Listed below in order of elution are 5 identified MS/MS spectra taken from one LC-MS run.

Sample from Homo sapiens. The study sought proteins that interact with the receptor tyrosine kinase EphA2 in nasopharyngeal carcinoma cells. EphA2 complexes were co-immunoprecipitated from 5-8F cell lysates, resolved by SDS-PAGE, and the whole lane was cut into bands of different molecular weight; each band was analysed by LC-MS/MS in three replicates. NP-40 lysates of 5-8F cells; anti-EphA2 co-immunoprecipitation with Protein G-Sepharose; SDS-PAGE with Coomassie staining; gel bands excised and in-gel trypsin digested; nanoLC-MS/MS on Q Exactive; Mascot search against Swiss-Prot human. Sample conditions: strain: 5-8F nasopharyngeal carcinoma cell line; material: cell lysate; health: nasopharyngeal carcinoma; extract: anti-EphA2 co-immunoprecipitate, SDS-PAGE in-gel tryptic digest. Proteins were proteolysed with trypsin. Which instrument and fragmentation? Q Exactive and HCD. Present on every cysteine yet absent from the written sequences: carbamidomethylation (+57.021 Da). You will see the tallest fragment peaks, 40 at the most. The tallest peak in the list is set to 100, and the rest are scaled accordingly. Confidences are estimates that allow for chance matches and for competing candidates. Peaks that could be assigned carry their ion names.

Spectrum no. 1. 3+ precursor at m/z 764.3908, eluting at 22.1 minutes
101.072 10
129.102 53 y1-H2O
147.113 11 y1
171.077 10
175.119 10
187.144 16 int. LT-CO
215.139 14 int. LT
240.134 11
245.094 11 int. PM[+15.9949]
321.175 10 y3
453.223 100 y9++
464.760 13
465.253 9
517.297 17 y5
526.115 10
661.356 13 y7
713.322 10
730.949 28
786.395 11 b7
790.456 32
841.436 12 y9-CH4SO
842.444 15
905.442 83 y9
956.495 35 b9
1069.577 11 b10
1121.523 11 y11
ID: GKEKEVDGLLTSEPM[+15.9949]GSPVSSK
Assignment confidence: very likely
Runners-up: nothing close
Error: +6.2 ppm
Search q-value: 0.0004
Organism: Homo sapiens

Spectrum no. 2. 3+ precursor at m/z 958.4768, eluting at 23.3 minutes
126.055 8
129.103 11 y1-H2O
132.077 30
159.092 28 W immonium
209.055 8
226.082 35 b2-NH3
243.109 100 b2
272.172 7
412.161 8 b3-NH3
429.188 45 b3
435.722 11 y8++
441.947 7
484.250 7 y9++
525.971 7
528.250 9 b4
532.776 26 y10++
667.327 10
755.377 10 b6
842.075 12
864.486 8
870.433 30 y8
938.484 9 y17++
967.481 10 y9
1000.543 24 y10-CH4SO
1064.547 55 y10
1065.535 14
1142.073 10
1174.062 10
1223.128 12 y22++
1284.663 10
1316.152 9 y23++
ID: NQWVNLNEPEEEKKAPPPPPTSM[+15.9949]PK
Assignment confidence: very likely
Runners-up: nothing close
Error: +0.7 ppm
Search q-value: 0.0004
Organism: Homo sapiens

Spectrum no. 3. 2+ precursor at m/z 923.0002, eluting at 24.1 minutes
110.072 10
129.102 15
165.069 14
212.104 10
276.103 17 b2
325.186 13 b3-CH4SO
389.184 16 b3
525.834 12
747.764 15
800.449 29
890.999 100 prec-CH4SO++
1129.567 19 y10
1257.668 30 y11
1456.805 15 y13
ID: M[+15.9949]QLAKKEEELQAALAR
Assignment confidence: very likely
Runners-up: nothing close
Error: +1.8 ppm
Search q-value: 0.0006

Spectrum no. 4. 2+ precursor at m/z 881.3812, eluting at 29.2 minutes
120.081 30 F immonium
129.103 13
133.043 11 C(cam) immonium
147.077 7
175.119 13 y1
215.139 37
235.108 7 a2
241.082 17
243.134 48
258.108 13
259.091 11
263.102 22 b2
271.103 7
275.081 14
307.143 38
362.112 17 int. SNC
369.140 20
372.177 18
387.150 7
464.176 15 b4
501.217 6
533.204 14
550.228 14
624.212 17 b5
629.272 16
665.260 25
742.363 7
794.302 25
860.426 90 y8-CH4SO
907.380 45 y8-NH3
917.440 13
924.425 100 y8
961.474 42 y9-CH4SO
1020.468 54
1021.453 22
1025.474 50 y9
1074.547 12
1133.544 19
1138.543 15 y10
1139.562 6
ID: FDSNCITPGTEFM[+15.9949]AR
Assignment confidence: very likely
Runners-up: nothing close
Error: -1.1 ppm
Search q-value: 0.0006
Organism: Homo sapiens

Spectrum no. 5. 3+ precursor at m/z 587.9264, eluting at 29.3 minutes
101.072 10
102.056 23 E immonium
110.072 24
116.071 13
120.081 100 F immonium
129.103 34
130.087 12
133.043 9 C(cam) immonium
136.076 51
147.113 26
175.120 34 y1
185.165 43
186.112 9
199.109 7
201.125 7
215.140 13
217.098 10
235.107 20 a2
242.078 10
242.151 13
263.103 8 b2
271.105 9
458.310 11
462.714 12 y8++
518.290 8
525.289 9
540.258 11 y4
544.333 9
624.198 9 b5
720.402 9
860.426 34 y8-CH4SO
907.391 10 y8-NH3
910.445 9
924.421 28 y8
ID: FDSNCITPGTEFM[+15.9949]AR
Assignment confidence: very likely
Runners-up: nothing close
Error: +4.3 ppm
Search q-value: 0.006
Organism: Homo sapiens